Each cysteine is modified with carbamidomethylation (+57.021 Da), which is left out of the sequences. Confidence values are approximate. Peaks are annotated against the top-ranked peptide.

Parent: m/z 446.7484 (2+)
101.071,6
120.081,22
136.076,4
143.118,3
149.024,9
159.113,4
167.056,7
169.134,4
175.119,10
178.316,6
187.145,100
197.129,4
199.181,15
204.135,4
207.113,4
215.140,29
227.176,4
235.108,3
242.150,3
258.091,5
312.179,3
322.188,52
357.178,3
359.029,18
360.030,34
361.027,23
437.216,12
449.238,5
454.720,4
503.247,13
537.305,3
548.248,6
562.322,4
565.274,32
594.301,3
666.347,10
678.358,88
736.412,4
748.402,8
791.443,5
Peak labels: [(175.119, "y1 +R"), (322.188, "y2 +F"), (437.216, "y3 +D"), (565.274, "y4 +Q"), (678.358, "y5 +L"), (791.443, "y6 +L"), (215.140, "b2 +TL"), (548.248, "y4-NH3"), (197.129, "b2-H2O"), (187.145, "a2"), (199.181, "internal LL-CO"), (227.176, "internal LL"), (242.150, "internal LQ"), (357.178, "internal LQD"), (101.071, "imm. Q"), (120.081, "imm. F")]
Putative IDs: {"TLLQDFR": "99%"}
Modifications: none; Formula: C40H65N11O12; Calculated monoisotopic mass: 891.4814 Da; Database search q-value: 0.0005; Protein match: Protein AMBP (AMBP, P02760); Protein's organism: Homo sapiens; Neutral mass: 891.482 Da; Order taken from the database: none

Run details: Sample organism: Homo sapiens. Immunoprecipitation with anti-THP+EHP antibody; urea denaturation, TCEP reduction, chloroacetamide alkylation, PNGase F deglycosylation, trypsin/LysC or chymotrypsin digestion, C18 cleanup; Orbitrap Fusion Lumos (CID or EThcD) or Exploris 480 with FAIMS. Sample details: method: Orbitrap Fusion Lumos, trypsin digest, EThcD. The sample was digested using trypsin. Fragmentation used: HCD.